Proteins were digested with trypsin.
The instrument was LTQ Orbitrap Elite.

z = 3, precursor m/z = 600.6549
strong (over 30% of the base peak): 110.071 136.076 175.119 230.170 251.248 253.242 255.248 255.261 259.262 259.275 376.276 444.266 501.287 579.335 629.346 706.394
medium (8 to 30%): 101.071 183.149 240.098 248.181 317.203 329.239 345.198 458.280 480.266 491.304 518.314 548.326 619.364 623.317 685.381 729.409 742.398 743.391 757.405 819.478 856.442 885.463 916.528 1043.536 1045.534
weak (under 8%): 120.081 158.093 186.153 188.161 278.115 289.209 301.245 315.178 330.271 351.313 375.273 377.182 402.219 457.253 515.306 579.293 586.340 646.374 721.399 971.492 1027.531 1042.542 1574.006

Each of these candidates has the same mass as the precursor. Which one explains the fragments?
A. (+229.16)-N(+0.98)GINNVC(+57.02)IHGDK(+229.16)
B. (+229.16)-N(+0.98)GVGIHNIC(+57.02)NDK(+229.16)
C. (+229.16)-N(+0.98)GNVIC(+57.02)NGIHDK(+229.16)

Answer: A, (+229.16)-N(+0.98)GINNVC(+57.02)IHGDK(+229.16). Matches (b and y ions) = 9 for A, 5 for B and 4 for C.

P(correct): 0.99
Marked peaks: H immonium = 110.071; whole tag = 230.170; a1 = 317.203; b1 = 345.198; y1 = 376.276; b2 = 402.219; y2 = 491.304; b3 = 515.306; y3 = 548.326; b4 = 629.346; y4 = 685.381; b5 = 743.391